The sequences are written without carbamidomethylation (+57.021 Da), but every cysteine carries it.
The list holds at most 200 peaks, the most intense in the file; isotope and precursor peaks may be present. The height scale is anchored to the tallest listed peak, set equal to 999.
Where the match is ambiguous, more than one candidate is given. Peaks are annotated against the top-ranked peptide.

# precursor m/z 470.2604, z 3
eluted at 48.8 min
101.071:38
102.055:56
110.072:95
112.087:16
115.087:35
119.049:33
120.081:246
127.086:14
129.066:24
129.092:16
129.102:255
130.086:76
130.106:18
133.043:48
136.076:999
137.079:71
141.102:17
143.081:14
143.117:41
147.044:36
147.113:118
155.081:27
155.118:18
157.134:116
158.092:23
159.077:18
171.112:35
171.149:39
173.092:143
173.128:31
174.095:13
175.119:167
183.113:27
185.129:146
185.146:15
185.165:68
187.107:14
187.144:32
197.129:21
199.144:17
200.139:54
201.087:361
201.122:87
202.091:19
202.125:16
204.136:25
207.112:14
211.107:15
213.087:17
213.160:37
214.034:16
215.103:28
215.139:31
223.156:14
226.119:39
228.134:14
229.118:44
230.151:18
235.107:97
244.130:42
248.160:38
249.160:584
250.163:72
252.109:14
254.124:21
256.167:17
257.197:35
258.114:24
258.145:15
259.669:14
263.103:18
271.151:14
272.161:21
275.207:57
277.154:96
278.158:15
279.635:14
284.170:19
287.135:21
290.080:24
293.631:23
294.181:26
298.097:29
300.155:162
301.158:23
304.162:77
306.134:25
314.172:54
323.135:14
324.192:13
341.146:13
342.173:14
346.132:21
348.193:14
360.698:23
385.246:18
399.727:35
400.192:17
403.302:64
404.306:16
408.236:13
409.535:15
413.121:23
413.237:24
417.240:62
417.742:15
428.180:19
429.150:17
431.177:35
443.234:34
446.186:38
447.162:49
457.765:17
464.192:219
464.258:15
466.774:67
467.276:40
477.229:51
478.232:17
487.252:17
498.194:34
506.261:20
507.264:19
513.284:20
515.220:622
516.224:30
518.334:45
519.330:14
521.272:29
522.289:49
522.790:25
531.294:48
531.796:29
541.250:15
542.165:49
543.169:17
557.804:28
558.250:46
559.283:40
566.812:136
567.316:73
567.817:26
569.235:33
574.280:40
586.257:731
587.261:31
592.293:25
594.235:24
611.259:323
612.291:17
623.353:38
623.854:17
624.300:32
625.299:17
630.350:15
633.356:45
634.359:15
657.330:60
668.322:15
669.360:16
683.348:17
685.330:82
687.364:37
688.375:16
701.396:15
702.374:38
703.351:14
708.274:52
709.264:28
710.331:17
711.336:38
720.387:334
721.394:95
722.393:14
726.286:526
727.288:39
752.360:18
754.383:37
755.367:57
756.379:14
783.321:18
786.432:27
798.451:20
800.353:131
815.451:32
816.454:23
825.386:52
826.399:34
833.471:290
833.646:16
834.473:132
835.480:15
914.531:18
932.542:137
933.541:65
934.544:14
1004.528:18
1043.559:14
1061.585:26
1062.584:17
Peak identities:
m/z 147.11: y1 +K
m/z 275.21: y2 +K
m/z 403.30: y3 +K
m/z 518.33: y4 +D
m/z 259.67: y4^2
m/z 633.36: y5 +D
m/z 720.39: y6 +S
m/z 360.70: y6^2
m/z 833.47: y7 +L
m/z 417.24: y7^2
m/z 932.54: y8 +V
m/z 466.77: y8^2
m/z 1061.59: y9 +E
m/z 531.29: y9^2
m/z 566.81: y10^2 +A
m/z 623.35: y11^2 +L
m/z 277.15: b2 +YL
m/z 348.19: b3 +A
m/z 477.23: b4 +E
m/z 129.10: y1-H2O
m/z 130.09: y1-NH3
m/z 257.20: y2-H2O
m/z 702.37: y6-H2O
m/z 408.24: y7-H2O^2
m/z 914.53: y8-H2O
m/z 457.77: y8-H2O^2
m/z 522.29: y9-H2O^2
m/z 557.80: y10-H2O^2
m/z 249.16: a2
m/z 464.26: p-H2O^3
m/z 300.16: int. AEV
m/z 314.17: int. LAE
m/z 413.24: int. LAEV
m/z 431.18: int. LSDD
m/z 446.19: int. SDDK
m/z 487.25: int. DDKK
m/z 102.06: immonium E
m/z 136.08: immonium Y
m/z 130.11: y1-H2O isotope
m/z 137.08: immonium Y isotope
m/z 250.16: a2 isotope
m/z 278.16: b2 isotope
m/z 301.16: int. AEV isotope
m/z 404.31: y3 isotope
m/z 417.74: y7^2 isotope
m/z 467.28: y8^2 isotope
m/z 478.23: b4 isotope
m/z 522.79: y9-H2O^2 isotope
m/z 531.80: y9^2 isotope
m/z 567.32: y10^2 isotope
m/z 567.82: y10^2 2nd isotope
m/z 623.85: y11^2 isotope
m/z 634.36: y5 isotope
m/z 721.39: y6 isotope
m/z 722.39: y6 2nd isotope
m/z 834.47: y7 isotope
m/z 835.48: y7 2nd isotope
m/z 933.54: y8 isotope
m/z 934.54: y8 2nd isotope
m/z 1062.58: y9 isotope
ID: YLAEVLSDDKKK
Estimated confidence: 99%
Competing matches: none in contention
Mass error: -1.1 ppm | Explained intensity: 41% | Bond coverage: 11 of 11 | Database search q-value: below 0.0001 | Source protein: 14-3-3 domain-containing protein (DPMN_086258, A0A9D3YH81) | Position in protein: 133-144 | Residues the ladder does not order: none
Probable second peptide in the scan: NREDAVDFCER [z=3] - y1 175.12, b2 271.15, y2 304.16, b3 400.19, y3 464.19, b4 515.22, b5 586.26, y4 611.26, y5 726.29, b7 800.35

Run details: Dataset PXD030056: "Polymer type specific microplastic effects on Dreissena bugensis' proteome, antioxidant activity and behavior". The material is from Dreissena rostriformis bugensis. Sample details: material: digestive gland. Digest: trypsin. Instrument for these spectra: Q Exactive HF-X.